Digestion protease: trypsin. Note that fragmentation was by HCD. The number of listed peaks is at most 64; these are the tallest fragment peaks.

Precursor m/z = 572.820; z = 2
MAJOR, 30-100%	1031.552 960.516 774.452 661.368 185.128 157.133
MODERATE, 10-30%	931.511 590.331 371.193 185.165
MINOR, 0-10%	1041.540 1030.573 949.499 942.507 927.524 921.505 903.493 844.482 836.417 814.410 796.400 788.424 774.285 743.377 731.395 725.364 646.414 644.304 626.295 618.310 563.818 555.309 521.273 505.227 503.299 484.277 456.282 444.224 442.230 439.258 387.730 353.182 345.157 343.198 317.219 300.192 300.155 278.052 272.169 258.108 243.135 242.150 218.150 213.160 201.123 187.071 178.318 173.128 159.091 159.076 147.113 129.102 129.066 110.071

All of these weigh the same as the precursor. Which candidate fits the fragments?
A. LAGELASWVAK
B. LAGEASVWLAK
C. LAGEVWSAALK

A, peptide LAGELASWVAK.

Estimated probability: 99%
Identified fragments: y9 (960.516), y7 (774.452), a2 (157.133), y6 (661.368), y10 (1031.552), b2 (185.128), y5 (590.331), b4 (371.193), y8 (903.493), b3 (242.150), a4 (343.198), y2 (218.150), int. GE (187.071), int. AGE (258.108), int. GEL (300.155), y4 (503.299), y3 (317.219), y1 (147.113), a5 (456.282), int. AS (159.076), y9-H2O (942.507), y1-H2O (129.102), int. ASWV (444.224), b5 (484.277), precursor-H2O++ (563.818), b4-H2O (353.182), b6 (555.309), int. EL (243.135), int. AG (129.066), y2-NH3 (201.123), W immonium (159.091), int. ASW (345.157), y7++ (387.730), y3-NH3 (300.192)